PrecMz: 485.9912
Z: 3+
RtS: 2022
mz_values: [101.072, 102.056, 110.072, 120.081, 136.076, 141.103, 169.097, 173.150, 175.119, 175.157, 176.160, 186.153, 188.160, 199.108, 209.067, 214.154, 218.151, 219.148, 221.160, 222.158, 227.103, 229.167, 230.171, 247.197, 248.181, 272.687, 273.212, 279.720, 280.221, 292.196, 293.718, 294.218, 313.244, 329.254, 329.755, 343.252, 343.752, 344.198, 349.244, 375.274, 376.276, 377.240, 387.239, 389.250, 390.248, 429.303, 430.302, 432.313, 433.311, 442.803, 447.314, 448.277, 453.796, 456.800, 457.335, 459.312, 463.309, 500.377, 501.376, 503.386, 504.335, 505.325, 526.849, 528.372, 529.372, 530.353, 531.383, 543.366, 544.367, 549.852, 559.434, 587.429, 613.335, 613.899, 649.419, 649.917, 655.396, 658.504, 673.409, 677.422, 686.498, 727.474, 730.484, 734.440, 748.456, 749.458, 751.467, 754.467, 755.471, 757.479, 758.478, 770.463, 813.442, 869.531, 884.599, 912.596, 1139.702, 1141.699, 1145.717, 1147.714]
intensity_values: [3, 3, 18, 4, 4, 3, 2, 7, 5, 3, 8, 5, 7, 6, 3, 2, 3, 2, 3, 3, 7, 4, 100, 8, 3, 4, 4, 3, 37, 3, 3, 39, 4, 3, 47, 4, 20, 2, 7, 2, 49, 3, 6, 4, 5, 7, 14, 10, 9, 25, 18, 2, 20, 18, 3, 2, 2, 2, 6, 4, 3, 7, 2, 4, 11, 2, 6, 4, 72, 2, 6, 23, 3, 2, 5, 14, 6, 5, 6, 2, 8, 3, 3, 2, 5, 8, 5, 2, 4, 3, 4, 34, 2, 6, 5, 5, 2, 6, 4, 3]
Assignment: [+229.1629]-K[+229.1629]VPEPAK[+229.1629]
Match probability: 0.99
Chemical formula: C59[13C]12H121N12[15N]3O16
Error: +6.1 ppm
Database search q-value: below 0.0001
Taxon: Mus musculus
Peak identities:
* 376.276 = y1
* 447.314 = y2
* 544.367 = y3
* 272.687 = y3²⁺
* 673.409 = y4
* 770.463 = y5
* 869.531 = y6
* 587.429 = b1
* 294.218 = b1²⁺
* 686.498 = b2
* 343.752 = b2²⁺
* 912.596 = b4
* 456.800 = b4²⁺
* 505.325 = b5²⁺
* 429.303 = y2-H2O
* 655.396 = y4-H2O
* 559.434 = a1
* 658.504 = a2
* 884.599 = a4
* 102.056 = imm(E)
* 230.171 = intact tag

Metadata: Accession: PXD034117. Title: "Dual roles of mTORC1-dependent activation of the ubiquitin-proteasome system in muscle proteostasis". Species of origin: Mus musculus. Conditions of this sample: material: skeletal muscle. Digestion of the proteins employed trypsin. Mass spectrometer: Q Exactive HF.